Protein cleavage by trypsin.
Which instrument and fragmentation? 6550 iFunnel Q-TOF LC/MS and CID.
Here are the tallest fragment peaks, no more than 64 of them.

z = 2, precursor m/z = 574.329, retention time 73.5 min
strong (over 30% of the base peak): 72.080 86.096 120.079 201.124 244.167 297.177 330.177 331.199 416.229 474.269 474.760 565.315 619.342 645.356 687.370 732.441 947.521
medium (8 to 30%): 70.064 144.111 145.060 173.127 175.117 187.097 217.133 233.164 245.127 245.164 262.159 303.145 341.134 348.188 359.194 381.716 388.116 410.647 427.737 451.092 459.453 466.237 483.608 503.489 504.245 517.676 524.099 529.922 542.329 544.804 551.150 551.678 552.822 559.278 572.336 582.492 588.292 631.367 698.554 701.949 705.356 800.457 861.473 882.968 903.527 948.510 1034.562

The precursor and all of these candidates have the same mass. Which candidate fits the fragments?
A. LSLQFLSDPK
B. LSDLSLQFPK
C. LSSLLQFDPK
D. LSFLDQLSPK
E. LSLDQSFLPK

The peptide is LSFLDQLSPK (D).

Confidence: probable, 90%
Identified fragments: 70.064 Imm-P | 86.096 Imm-L/I | 120.079 Imm-F | 173.127 a2 | 201.124 b2 | 244.167 y2 | 330.177 b3-H2O | 331.199 y3 | 348.188 b3 | 474.269 y8(2+) | 504.245 internal-FLDQ | 565.315 precursor-H2O(2+) | 572.336 y5 | 687.370 y6 | 800.457 y7 | 947.521 y8 | 1034.562 y9